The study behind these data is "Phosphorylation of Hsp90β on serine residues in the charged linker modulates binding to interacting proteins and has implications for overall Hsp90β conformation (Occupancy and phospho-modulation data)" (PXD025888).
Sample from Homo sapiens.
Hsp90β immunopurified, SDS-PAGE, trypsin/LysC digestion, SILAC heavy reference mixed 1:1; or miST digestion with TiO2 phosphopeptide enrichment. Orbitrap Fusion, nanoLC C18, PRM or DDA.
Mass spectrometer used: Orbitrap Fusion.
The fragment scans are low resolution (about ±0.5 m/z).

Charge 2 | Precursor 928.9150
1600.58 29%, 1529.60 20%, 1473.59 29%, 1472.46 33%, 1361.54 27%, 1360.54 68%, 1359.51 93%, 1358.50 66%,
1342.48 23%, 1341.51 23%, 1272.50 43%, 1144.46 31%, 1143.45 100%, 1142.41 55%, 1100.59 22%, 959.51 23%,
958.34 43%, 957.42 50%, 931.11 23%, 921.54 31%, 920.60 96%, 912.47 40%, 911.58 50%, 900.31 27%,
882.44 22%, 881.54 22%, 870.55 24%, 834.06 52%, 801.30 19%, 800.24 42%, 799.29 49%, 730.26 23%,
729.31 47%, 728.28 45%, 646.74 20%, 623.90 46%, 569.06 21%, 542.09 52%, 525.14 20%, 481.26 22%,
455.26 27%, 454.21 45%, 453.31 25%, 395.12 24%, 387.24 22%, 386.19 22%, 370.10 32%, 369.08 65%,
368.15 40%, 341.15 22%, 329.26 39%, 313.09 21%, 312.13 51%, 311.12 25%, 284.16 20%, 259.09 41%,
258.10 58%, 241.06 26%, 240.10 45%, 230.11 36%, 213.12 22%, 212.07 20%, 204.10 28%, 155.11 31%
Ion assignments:
| m/z | ion |
|---|---|
| 155.11 | y1 |
| 284.16 | y2 |
| 542.09 | y4 |
| 728.28 | y6 |
| 799.29 | y7 |
| 900.31 | y8 |
| 957.42 | y9 |
| 1142.41 | y11 |
| 1358.50 | y13 |
| 258.10 | b2 |
| 386.19 | b4 |
| 395.12 | y3-H2O |
| 525.14 | y4-NH3 |
| 1341.51 | y13-NH3 |
| 240.10 | b2-H2O |
| 311.12 | b3-H2O |
| 312.13 | b3-NH3 |
| 368.15 | b4-H2O |
| 369.08 | b4-NH3 |
| 481.26 | b5-H2O |
| 230.11 | a2 |
| 1342.48 | y13-NH3 iso1 |
Candidates, best first:
* QEAGISEGQGTAGEEEEK[Label:13C(6)15N(2)] (firm)
Chemical formula: C67[13C]6H117N19[15N]2O35; Calculated mass: 1855.8163 Da; Error: -0.5 ppm; Intensity explained: 36%; Bonds covered: 11 of 17; Protein's organism: Homo sapiens; Observed mass: 1855.815 Da; Residues whose order the peaks leave open: Q1-E2, A3-G4, S6-E7, G8-Q9, G13-E14